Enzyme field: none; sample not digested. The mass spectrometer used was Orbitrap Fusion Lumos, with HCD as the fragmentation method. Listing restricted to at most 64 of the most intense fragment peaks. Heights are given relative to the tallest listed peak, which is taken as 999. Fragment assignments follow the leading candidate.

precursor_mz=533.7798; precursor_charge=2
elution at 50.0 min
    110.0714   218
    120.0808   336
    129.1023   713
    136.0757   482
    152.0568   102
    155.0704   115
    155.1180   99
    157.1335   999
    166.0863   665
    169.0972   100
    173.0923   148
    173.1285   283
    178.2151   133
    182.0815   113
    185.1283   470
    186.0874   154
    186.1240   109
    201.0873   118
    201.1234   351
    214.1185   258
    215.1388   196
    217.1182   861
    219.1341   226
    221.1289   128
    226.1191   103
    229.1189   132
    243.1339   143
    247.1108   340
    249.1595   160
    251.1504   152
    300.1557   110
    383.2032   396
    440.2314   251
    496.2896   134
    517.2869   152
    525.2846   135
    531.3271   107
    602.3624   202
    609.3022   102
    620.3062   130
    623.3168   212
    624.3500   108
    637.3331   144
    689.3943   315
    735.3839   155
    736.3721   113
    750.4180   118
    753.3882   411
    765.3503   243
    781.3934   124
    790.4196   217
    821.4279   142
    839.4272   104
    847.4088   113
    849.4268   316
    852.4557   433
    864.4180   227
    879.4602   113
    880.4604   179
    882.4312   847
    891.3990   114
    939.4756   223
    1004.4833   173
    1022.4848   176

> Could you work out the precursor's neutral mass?
1065.545 Da = 2 × (m/z − 1.00728).

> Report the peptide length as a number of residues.
9 amino acid residues.

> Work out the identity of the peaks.
383.2032 y_3 +HQV
496.2896 y_4 +L
624.3500 y_5 +Q
753.3882 y_6 +E
882.4312 y_7 +E
185.1283 b_2 +AL
229.1189 y_2-17
735.3839 y_6-18
864.4180 y_7-18
157.1335 a_2
110.0714 imm H

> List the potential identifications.
* ALEEQLHQV, probability 99%